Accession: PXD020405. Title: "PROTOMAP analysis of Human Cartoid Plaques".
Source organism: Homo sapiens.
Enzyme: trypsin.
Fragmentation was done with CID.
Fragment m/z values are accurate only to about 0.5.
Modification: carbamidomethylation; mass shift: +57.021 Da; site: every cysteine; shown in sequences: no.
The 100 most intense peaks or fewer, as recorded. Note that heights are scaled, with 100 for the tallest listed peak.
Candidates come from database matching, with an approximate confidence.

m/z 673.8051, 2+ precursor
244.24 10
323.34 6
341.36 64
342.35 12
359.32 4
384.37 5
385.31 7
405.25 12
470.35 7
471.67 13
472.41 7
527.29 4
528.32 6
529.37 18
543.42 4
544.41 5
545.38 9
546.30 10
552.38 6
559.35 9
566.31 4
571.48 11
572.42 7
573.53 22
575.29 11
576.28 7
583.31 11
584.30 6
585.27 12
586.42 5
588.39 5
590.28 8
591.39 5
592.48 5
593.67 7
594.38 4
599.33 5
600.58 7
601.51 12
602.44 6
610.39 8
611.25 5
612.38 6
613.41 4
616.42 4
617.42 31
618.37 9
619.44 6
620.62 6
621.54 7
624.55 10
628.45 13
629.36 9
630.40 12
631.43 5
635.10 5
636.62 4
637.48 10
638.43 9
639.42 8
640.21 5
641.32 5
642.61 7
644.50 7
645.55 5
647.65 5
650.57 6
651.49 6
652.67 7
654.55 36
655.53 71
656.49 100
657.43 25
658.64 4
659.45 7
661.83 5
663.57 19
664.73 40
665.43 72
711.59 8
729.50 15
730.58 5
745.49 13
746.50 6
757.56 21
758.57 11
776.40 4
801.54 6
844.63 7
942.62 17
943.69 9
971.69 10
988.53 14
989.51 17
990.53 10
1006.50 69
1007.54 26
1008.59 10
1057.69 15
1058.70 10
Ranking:
* CEDGKWTEPPK (high, 99%)
Mods: only the fixed ones
Precursor mass error: -1.2 ppm
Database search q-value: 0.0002
Species: Homo sapiens
Order taken from the database: C1-E2, G4-K5, P10-K11
Explained peaks: 244.24 = y2; 323.34 = y3-H2O; 341.36 = y3; 405.25 = b3; 470.35 = y4; 529.37 = y9++; 571.48 = y5; 590.28 = b5; 664.73 = parent-H2O++; 757.56 = y6; 758.57 = y6 13C; 776.40 = b6; 942.62 = y8; 943.69 = y8 13C; 988.53 = b8-H2O; 989.51 = b8-NH3; 990.53 = b8-NH3 13C; 1006.50 = b8; 1007.54 = b8 13C; 1057.69 = y9; 1058.70 = y9 13C